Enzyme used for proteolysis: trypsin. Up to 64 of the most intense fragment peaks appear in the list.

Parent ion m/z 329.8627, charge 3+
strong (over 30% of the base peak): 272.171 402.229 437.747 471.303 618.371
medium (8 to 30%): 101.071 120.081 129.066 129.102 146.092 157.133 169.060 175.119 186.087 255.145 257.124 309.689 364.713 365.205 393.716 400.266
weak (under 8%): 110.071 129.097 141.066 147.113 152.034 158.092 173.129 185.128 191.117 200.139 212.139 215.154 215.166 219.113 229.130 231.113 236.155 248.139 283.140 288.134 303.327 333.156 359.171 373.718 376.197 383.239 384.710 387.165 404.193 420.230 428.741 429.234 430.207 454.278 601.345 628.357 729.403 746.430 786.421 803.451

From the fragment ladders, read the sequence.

The precursor ion (m/z 329.8627, charge 3+) has a neutral mass of 986.566 Da.

y ladder, read from the C-terminal end, beginning with water plus a proton (19.018):
y1 175.119: +156.101 = R
y2 272.171: +97.052 = P
y3 400.266: +128.095 = K
y4 471.303: +71.037 = A
y5 618.371: +147.068 = F
y6 746.430: +128.059 = Q
y7 803.451: +57.021 = G
From the last y ion to the whole peptide (MH+): 184.12 = tentatively A + L/I, order unknown

Reading, N- to C-terminus: <184.12>GQFAKPR (unresolved stretches are given as masses).

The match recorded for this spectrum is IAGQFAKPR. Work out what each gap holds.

184.12 Da is IA, whose residues add up to 184.121.
Its calculated mass is 986.566 Da, and the precursor gives 986.566.

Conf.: confident
Peak annotations: y5 618.371; y4 471.303; y2 272.171; y8^2 437.747; y7^2 402.229; y6-17^2 365.205; y3 400.266; int(GQ) 186.087; Imm-Q 101.071; int(AGQ) 257.124; y5^2 309.689; int(AG) 129.066; a2 157.133; y1 175.119; y7-17^2 393.716; Imm-F 120.081; y2-17 255.145; y8-17^2 429.234; b2 185.128; y6-17 729.403; y6 746.430; y5-17 601.345; int(GQF) 333.156; y6^2 373.718; int(AGQF) 404.193; y7-17 786.421; int(AK) 200.139; y7 803.451; y1-17 158.092; int(FA) 219.113; int(FA-28) 191.117; y4-17 454.278; y3-17 383.239; y4^2 236.155